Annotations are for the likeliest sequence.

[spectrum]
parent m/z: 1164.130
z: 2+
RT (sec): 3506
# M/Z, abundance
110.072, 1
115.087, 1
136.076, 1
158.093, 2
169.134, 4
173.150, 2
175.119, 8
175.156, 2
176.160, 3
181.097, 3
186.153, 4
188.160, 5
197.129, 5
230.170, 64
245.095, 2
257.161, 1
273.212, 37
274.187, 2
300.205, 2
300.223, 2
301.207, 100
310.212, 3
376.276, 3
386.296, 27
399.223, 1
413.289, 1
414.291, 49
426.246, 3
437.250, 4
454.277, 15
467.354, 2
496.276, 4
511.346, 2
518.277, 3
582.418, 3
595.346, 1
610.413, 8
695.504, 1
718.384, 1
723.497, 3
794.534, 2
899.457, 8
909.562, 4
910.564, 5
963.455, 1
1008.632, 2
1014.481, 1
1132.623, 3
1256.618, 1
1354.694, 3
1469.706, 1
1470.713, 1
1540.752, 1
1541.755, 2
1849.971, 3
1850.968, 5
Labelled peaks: 158.093 = y1-NH3, 169.134 = internal PV-CO, 175.119 = y1, 197.129 = internal PV, 230.170 = intact tag, 245.095 = internal PM[Oxidation], 257.161 = y2-NH3, 273.212 = a1, 274.187 = y2, 301.207 = b1, 310.212 = internal IPV, 386.296 = a2, 399.223 = internal VLAD, 414.291 = b2, 454.277 = y4-CH4SO, 496.276 = internal PVLAD, 511.346 = b3, 518.277 = y4, 582.418 = a4, 595.346 = internal PVLADV, 610.413 = b4, 695.504 = a5, 723.497 = b5, 794.534 = b6, 899.457 = y8-CH4SO, 909.562 = b7, 963.455 = y8, 1008.632 = b8, 1014.481 = y9-CH4SO, 1354.694 = y12-CH4SO, 1540.752 = y14-CH4SO, 1541.755 = y14-CH4SO 13C, 1849.971 = y17-CH4SO, 1850.968 = y17-CH4SO 13C
Proposed sequence: [TMT6plex]-AIPVLADVLQDTSQEPM[Oxidation]VR
How sure: near certain, 99%
Calculated monoisotopic mass: 2326.2405 Da; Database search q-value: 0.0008; Measured neutral mass: 2326.245 Da

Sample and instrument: Taxon: Mus musculus. For digestion, trypsin was used. Setup: Q Exactive, HCD.